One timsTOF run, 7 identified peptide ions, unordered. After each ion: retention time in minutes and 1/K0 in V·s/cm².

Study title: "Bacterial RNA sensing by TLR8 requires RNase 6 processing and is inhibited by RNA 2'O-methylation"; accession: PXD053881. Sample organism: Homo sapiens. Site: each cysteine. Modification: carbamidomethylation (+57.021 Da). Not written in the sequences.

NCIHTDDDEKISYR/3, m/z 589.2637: 15.0 min, 1/K0 0.854
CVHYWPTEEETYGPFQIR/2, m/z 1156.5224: 71.4 min, 1/K0 1.245
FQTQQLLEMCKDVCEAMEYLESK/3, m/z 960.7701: 92.6 min, 1/K0 1.039
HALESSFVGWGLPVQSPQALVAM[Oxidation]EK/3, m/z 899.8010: 81.6 min, 1/K0 0.987
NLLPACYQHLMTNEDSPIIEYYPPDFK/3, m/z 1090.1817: 84.5 min, 1/K0 1.050
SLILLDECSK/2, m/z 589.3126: 53.1 min, 1/K0 0.902
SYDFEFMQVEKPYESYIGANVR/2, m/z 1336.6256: 80.2 min, 1/K0 1.395